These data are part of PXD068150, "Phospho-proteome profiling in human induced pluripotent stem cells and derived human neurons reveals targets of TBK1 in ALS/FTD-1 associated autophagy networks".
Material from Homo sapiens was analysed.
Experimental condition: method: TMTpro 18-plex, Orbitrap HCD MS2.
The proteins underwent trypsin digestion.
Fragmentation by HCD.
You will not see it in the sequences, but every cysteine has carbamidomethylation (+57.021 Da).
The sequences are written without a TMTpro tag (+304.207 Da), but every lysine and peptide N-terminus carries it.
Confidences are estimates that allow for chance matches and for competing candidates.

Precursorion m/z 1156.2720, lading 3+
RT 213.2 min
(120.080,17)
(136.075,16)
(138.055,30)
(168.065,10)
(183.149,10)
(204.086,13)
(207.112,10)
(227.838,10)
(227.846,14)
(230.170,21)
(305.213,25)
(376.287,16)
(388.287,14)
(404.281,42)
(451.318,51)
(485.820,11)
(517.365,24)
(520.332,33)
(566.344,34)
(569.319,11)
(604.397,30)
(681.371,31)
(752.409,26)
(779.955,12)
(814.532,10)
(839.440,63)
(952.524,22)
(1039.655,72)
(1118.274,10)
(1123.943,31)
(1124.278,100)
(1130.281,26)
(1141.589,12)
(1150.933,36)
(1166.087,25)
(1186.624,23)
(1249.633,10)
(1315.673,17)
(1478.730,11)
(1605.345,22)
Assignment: VLSPLRS[Phospho]PPLIGSESAYESFLSADDK [0.99]
Monoisotopic mass: 3465.7930 Da
Intensity explained: 59%
Bonds covered: 15 of 25
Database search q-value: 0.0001
Protein's organism: Homo sapiens
Observed mass: 3465.794 Da
Residues whose order the peaks leave open: P4-L5, P8-A16, S19-F20
Peaks accounted for: Imm-F (120.080), Imm-Y (136.075), tag ion (305.213), a1 (376.287), b1 (404.281), y1 (451.318), b6(2+) (485.820), b2 (517.365), b7-H3PO4(2+) (520.332), y2 (566.344), b7(2+) (569.319), b3 (604.397), y3 (681.371), y4 (752.409), b5 (814.532), y5 (839.440), y6 (952.524), b7-H3PO4 (1039.655), y8 (1186.624), b20-NH3(2+) (1249.633), y9 (1315.673), y10 (1478.730)